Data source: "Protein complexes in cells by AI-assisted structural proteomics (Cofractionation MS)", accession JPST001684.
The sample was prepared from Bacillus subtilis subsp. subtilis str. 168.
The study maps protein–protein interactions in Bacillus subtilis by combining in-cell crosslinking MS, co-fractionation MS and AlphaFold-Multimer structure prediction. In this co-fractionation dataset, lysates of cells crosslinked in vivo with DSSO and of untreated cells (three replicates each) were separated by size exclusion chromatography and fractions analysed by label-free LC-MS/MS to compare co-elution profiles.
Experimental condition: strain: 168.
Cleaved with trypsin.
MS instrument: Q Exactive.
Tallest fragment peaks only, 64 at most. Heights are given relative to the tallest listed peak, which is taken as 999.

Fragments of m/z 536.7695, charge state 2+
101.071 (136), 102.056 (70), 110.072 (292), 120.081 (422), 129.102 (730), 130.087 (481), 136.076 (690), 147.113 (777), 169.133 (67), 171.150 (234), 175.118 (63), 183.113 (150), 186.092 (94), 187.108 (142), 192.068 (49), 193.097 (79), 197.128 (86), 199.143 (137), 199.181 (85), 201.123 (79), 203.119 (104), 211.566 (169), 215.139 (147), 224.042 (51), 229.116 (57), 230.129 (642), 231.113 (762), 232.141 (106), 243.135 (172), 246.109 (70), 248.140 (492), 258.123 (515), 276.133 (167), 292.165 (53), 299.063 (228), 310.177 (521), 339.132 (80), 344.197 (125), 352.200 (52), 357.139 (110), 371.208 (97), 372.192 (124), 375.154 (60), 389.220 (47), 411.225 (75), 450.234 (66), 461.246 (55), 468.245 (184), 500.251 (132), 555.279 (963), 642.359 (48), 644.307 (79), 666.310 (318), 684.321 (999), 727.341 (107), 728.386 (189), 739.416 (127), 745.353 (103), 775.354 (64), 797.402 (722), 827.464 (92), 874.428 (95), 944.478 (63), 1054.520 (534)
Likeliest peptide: QFIESGTYK (confidence 0.99)
PTMs: none
Chemical formula: C49H73N11O16
Theoretical neutral mass: 1071.5237 Da
Error: +0.7 ppm
Bonds covered: 8 of 8
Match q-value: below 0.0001
Taxon: Bacillus subtilis
Precursor neutral mass: 1071.524 Da
Identified fragments:
a1	101.071
imm E	102.056
imm F	120.081
y1-H2O	129.102
y1-NH3	130.087
imm Y	136.076
y1	147.113
internal-IE-CO	215.139
internal-IE	243.135
internal-SGT	246.109
a2	248.140
b2-H2O	258.123
b2	276.133
y2-H2O	292.165
y2	310.177
b3-H2O	371.208
b3-NH3	372.192
internal-ESGT	375.154
b3	389.220
y3	411.225
y4-H2O	450.234
y4	468.245
b4-H2O	500.251
y5	555.279
b6-H2O	644.307
y6-H2O	666.310
y6	684.321
b7-H2O	745.353
y7	797.402
y8	944.478